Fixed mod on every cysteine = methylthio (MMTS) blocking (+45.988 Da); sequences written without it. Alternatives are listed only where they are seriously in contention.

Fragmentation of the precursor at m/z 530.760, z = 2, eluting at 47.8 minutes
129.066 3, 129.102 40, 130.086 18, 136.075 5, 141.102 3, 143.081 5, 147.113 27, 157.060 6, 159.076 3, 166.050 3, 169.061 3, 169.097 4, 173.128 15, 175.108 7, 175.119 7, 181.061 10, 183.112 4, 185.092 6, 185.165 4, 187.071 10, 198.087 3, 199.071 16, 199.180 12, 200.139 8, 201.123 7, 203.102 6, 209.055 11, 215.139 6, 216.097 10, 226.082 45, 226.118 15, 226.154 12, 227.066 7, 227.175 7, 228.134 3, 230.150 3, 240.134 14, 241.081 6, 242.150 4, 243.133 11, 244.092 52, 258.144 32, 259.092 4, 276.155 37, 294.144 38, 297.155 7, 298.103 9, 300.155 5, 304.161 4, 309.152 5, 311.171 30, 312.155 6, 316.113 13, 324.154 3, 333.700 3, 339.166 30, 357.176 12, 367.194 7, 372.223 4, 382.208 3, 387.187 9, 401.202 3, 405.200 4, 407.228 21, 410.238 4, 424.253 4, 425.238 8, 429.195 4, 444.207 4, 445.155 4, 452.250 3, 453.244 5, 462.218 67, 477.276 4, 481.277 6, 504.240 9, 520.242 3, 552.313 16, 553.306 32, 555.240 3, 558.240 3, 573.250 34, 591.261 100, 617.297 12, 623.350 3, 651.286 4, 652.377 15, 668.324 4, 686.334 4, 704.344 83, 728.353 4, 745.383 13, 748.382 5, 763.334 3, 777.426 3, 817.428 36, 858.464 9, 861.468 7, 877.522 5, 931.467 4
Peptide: ENLLEGEEK
Chance of being right: 99%
Modifications: none; Formula: C44H73N11O19; Calculated monoisotopic mass: 1059.5084 Da; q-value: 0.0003; Residues the ladder does not order: none
Assigned peaks:
- y(5), 591.261
- y(6), 704.344
- y(4), 462.218
- b(2), 244.092
- b(2)-H2O, 226.082
- y(1)-H2O, 129.102
- y(2), 276.155
- y(7), 817.428
- y(5)-H2O, 573.250
- y(2)-H2O, 258.144
- b(3)-H2O, 339.166
- y(1), 147.113
- y(1)-NH3, 130.086
- internal-EGE, 316.113
- b(3), 357.176
- internal-LL-CO, 199.180
- internal-LE, 243.133
- a(2), 216.097
- internal-EG, 187.071
- internal-EGE-H2O, 298.103
- y(3)-H2O, 387.187
- internal-NL-CO, 200.139
- b(2)-NH3, 227.066
- internal-LL, 227.175
- internal-LE-CO, 215.139
- internal-EE-H2O, 241.081
- internal-LEG, 300.155
- internal-EE, 259.092
- internal-LEGE, 429.195
- y(4)-H2O, 444.207
- y(8), 931.467
- y(3), 405.200
- internal-EGEE, 445.155
- y(6)-H2O, 686.334
- internal-NL, 228.134
- internal-EG-H2O, 169.061
- internal-EG-CO, 159.076
- b(4)-H2O, 452.250

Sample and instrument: Source species: Marchantia polymorpha. The protease used was trypsin. MS/MS on Orbitrap Exploris 480, fragmentation by HCD.